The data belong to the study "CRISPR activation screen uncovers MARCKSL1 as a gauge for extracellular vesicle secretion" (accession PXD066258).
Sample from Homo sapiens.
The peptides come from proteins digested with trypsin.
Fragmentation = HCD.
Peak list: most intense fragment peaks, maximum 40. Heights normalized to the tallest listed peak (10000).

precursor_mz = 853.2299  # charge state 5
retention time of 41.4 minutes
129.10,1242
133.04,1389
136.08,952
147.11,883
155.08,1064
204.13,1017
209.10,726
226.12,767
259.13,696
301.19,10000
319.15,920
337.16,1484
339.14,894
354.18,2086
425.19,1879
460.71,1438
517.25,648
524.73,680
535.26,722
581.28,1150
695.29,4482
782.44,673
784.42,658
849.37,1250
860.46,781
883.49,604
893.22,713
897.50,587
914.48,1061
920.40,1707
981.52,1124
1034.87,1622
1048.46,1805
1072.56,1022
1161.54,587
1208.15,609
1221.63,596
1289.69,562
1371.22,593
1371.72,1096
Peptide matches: {"HAQPTC(+57.02)PGAQLC(+57.02)TVYYASLNFRDIMLATGKLSPDAIPGK": 0.90}
Mods: carbamidomethylation on C6 and carbamidomethylation on C12; Calculated monoisotopic mass: 4261.1122 Da; Share of listed intensity explained: 86%; Bond coverage: 16 of 38; Source protein: Fatty acid synthase (FASN, P49327); Location: 1553-1591; Protein's organism: Homo sapiens
Explained peaks:
y1-H2O+: 129.10
imm. C(cam): 133.04
imm. Y: 136.08
y1+: 147.11
internal PG: 155.08
y2+: 204.13
b2+: 209.10
internal QP: 226.12
b5-H2O++: 259.13
y3+: 301.19
b3-H2O+: 319.15
b3+: 337.16
b6-H2O++: 339.14
internal PGAQ: 354.18
b8++: 425.19
b9++: 460.71
b5-H2O+: 517.25
b10++: 524.73
b5+: 535.26
b11++: 581.28
b6+: 695.29
y8+: 784.42
b8+: 849.37
y9+: 897.50
y25+++: 914.48
b9+: 920.40
b10+: 1048.46
b11+: 1161.54
y23++: 1208.15
y24++: 1289.69
y25++: 1371.22
y25++ 13C: 1371.72